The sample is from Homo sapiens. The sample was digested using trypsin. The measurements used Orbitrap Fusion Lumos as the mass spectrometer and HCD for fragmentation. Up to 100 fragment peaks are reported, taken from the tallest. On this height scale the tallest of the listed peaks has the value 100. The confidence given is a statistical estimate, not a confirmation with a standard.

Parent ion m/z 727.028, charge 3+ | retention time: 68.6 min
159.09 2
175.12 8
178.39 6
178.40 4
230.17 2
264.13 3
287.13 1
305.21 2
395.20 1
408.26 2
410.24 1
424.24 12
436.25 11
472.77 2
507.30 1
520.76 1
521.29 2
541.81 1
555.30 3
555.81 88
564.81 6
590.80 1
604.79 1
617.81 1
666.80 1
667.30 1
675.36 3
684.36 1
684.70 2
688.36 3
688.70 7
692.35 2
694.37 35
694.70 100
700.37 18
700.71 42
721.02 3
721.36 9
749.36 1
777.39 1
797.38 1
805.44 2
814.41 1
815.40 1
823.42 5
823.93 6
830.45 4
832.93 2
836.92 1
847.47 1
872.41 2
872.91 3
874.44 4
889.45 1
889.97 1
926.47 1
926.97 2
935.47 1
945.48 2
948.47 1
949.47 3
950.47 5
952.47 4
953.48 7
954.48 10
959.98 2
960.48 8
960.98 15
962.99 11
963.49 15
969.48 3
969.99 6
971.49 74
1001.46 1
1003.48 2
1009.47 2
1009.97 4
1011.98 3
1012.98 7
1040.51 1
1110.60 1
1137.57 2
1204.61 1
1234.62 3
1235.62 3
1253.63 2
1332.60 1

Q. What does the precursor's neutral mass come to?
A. 2178.062 Da, found by subtracting 1.00728 from the m/z and multiplying the difference by 3.

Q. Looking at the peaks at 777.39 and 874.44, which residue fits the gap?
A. The gap amounts to 97.05; the matching residue is proline (P) at residue mass 97.05.

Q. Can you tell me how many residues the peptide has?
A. Peptide length = 16 residues.

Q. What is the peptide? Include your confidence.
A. [TMTpro]-MPSARPPS[Phospho]PPLSSWER
Posterior probability: 0.99

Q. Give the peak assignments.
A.
mz,ion
159.09,imm(W)
175.12,y1
287.13,y2-NH3
305.21,tag ion
408.26,a1
424.24,b5^2
436.25,b1
472.77,b6^2
520.76,y9-H3PO4^2
521.29,b7^2
555.81,b8-H3PO4^2
604.79,b8^2
617.81,y11-H3PO4^2
666.80,y11^2
667.30,y11^2 iso1
694.37,prec-H3PO4^3
721.02,prec-H2O^3
721.36,prec-NH3^3
777.39,y6
823.42,y15-H3PO4^2
823.93,y15-H3PO4^2 iso1
830.45,b5-NH3
847.47,b5
872.41,y15^2
872.91,y15^2 iso1
874.44,y7
953.48,y8-H2O
971.49,y8
1040.51,y9-H3PO4
1110.60,b8-H3PO4
1137.57,y10-H3PO4
1234.62,y11-H3PO4
1235.62,y11-H3PO4 iso1
1332.60,y11

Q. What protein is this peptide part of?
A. Kinesin-like protein KIF1C (KIF1C, O43896), residues 908 to 923.

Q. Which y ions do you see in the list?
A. y1, y6, y7, y8, y11 and y15.